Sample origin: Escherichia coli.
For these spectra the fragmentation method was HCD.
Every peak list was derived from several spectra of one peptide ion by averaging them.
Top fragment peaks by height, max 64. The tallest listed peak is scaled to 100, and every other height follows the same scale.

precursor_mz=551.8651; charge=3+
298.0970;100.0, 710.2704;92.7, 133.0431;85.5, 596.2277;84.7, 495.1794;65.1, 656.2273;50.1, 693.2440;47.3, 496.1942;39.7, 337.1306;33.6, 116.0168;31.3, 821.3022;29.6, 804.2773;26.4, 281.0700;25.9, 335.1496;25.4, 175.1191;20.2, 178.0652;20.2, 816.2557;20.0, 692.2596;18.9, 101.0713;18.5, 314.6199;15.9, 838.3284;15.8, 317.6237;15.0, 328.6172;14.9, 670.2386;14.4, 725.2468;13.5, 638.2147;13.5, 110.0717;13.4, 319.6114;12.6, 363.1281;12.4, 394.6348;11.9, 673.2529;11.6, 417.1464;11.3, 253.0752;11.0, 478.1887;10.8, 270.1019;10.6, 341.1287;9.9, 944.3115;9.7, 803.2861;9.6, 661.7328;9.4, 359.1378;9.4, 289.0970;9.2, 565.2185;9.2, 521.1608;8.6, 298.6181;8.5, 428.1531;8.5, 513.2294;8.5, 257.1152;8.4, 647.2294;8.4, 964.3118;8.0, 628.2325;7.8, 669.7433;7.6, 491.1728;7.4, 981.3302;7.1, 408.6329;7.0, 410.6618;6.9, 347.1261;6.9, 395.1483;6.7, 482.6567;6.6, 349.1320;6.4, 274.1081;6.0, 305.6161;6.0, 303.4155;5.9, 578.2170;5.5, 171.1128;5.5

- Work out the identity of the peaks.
  y1 175.1191; y2 335.1496; y3 495.1794; y4 596.2277; y4++ 298.6181; y5 710.2704; y6 838.3284; b2 298.0970; b3 395.1483; b4 496.1942; b5 656.2273; b5++ 328.6172; b6 816.2557; b6++ 408.6329; b7 944.3115; y4-H2O 578.2170; y5-H2O 692.2596; y5-NH3 693.2440; y5-NH3++ 347.1261; y6-NH3 821.3022; y6-H2O++ 410.6618; y7-NH3 981.3302; y7-NH3++ 491.1728; y10-H2O++ 669.7433; y10-NH3++ 670.2386; b4-H2O 478.1887; b5-H2O 638.2147; b5-H2O++ 319.6114; a1 133.0431; a2 270.1019; a5 628.2325; internal C[Carbamidomethyl]Q 289.0970; internal PTC[Carbamidomethyl]-H2O 341.1287; internal PTC[Carbamidomethyl] 359.1378; internal PTC[Carbamidomethyl]C[Carbamidomethyl]Q 647.2294; imm Q 101.0713; imm H 110.0717

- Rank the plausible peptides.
  C[Carbamidomethyl]HPTC[Carbamidomethyl]C[Carbamidomethyl]QNTC[Carbamidomethyl]C[Carbamidomethyl]R, 0.99

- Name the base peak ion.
  The peak at m/z 298.0970 is assigned to b2, which represents the first 2 residues (CH), charge 1+.